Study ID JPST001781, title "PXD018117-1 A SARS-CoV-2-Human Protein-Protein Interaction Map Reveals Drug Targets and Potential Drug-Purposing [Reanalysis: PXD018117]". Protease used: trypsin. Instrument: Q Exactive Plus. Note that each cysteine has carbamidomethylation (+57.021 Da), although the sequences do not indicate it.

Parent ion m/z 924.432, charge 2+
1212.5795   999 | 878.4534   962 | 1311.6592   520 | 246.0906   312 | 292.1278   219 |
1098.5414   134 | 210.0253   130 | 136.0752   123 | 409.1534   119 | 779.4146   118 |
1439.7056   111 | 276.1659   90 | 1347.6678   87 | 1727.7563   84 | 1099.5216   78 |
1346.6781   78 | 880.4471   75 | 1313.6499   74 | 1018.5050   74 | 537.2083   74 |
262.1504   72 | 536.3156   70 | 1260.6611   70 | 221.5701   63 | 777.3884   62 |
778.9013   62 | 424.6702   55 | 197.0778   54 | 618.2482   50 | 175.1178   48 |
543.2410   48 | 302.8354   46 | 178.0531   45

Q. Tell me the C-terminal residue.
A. Arginine [R].

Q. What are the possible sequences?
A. MNYQVNGYPNMFITR
Conf.: almost certain, 99%
Also possible: none close

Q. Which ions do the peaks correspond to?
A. imm. Y 136.0752; y1 175.1178; b2 246.0906; y2 276.1659; int. YQ 292.1278; b3 409.1534; y4 536.3156; b4 537.2083; y7 878.4534; y9 1098.5414; y10 1212.5795; y11 1311.6592; y12 1439.7056

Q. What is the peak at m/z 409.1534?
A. m/z: 409.1534 | Ion: b3 | Description: the first 3 residues (MNY), charge 1+

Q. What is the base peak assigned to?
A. The peak at m/z 1212.5795 is y10: the last 10 residues (NGYPNMFITR), charge 1+.

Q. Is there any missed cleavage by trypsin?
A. Zero.

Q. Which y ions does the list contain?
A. y1, y2, y4, y7, y9, y10, y11 and y12.